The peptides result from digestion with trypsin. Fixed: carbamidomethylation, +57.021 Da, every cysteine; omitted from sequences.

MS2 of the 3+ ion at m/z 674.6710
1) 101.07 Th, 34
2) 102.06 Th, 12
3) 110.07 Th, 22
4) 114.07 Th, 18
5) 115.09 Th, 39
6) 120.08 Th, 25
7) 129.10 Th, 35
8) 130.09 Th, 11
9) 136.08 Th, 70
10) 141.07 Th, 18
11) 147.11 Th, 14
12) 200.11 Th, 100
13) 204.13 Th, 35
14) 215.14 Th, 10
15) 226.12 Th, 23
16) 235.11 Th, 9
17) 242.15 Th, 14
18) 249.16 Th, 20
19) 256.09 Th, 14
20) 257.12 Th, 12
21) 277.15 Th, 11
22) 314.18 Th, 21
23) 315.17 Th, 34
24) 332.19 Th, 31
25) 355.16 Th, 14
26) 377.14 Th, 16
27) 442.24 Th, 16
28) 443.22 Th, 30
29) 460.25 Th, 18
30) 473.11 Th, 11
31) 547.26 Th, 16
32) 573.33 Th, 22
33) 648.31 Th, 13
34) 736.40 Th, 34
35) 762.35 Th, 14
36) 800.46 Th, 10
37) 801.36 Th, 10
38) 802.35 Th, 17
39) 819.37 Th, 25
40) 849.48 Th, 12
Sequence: (+43.01)-RPSYTNGPQEIYIQQGK
Confidence: 0.85
PTMs: carbamylation on the N-terminus; Elemental formula: C88H136N26O29; Theoretical neutral mass: 2020.9967 Da; Intensity explained: 79%; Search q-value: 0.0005; Precursor neutral mass: 2020.991 Da
Annotated peaks: Imm-Q = 101.07 | Imm-E = 102.06 | y(1)-18 = 129.10 | y(1)-17 = 130.09 | Imm-Y = 136.08 | y(1) = 147.11 | b(1) = 200.11 | y(2) = 204.13 | int. PQ = 226.12 | int. IQ = 242.15 | int. IY-28 = 249.16 | int. QQ = 257.12 | int. IY = 277.15 | y(3)-18 = 314.18 | y(3)-17 = 315.17 | y(3) = 332.19 | int. PQE = 355.16 | y(4)-18 = 442.24 | y(4)-17 = 443.22 | y(4) = 460.25 | b(4) = 547.26 | y(5) = 573.33 | b(5) = 648.31 | y(6) = 736.40 | b(6) = 762.35 | b(7)-18 = 801.36 | b(7)-17 = 802.35 | b(7) = 819.37 | y(7) = 849.48